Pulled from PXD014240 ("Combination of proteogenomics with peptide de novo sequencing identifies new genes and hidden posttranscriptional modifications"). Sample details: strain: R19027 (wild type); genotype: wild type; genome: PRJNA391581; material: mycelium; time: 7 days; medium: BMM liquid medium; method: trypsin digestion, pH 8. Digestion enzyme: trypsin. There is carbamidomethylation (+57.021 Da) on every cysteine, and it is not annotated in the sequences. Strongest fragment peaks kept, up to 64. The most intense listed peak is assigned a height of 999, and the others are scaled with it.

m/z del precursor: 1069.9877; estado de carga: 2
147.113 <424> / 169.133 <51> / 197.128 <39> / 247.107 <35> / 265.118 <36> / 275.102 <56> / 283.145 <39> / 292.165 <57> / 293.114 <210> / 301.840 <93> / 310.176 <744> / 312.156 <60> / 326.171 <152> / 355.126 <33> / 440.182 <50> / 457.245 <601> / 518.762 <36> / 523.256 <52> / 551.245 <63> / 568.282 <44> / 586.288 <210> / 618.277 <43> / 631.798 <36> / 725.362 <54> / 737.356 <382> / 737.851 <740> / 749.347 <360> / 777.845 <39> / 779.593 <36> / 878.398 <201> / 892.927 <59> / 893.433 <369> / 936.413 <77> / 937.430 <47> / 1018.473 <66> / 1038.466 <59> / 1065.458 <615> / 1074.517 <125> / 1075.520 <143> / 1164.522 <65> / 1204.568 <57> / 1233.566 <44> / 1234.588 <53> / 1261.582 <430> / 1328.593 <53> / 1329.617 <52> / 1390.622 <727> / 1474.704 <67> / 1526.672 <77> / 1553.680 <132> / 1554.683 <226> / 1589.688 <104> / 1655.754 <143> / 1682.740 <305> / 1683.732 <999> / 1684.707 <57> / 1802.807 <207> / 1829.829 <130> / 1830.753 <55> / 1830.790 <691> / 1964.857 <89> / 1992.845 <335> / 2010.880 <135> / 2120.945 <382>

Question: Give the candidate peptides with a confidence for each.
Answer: [Gln->pyro-Glu]-QNEPVDNREPVEYEFYK (very high, 99%)

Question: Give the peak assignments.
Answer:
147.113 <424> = y1 / 169.133 <51> = int. PV-CO / 197.128 <39> = int. PV / 247.107 <35> = ? / 265.118 <36> = int. EY-CO / 275.102 <56> = int. EY-H2O / 283.145 <39> = ? / 292.165 <57> = y2-H2O / 293.114 <210> = int. EY / 301.840 <93> = ? / 310.176 <744> = y2 / 312.156 <60> = int. PVD / 326.171 <152> = int. EPV / 355.126 <33> = b3 / 440.182 <50> = int. YEF / 457.245 <601> = y3 / 518.762 <36> = ? / 523.256 <52> = ? / 551.245 <63> = b5 / 568.282 <44> = y4-H2O / 586.288 <210> = y4 / 618.277 <43> = int. PVEYE / 631.798 <36> = ? / 725.362 <54> = ? / 737.356 <382> = y11(2+) / 737.851 <740> = ? / 749.347 <360> = y5 / 777.845 <39> = ? / 779.593 <36> = ? / 878.398 <201> = y6 / 892.927 <59> = y14(2+) / 893.433 <369> = ? / 936.413 <77> = b8 / 937.430 <47> = ? / 1018.473 <66> = ? / 1038.466 <59> = ? / 1065.458 <615> = b9 / 1074.517 <125> = y8 / 1075.520 <143> = y8 13C / 1164.522 <65> = ? / 1204.568 <57> = ? / 1233.566 <44> = ? / 1234.588 <53> = ? / 1261.582 <430> = b11 / 1328.593 <53> = ? / 1329.617 <52> = ? / 1390.622 <727> = b12 / 1474.704 <67> = ? / 1526.672 <77> = ? / 1553.680 <132> = b13 / 1554.683 <226> = b13 13C / 1589.688 <104> = ? / 1655.754 <143> = ? / 1682.740 <305> = b14 / 1683.732 <999> = ? / 1684.707 <57> = ? / 1802.807 <207> = ? / 1829.829 <130> = b15 / 1830.753 <55> = ? / 1830.790 <691> = ? / 1964.857 <89> = a16 / 1992.845 <335> = b16 / 2010.880 <135> = y16-NH3 / 2120.945 <382> = ?

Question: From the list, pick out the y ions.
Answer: y1, y2, y3, y4, y5, y6, y8, y11 and y14.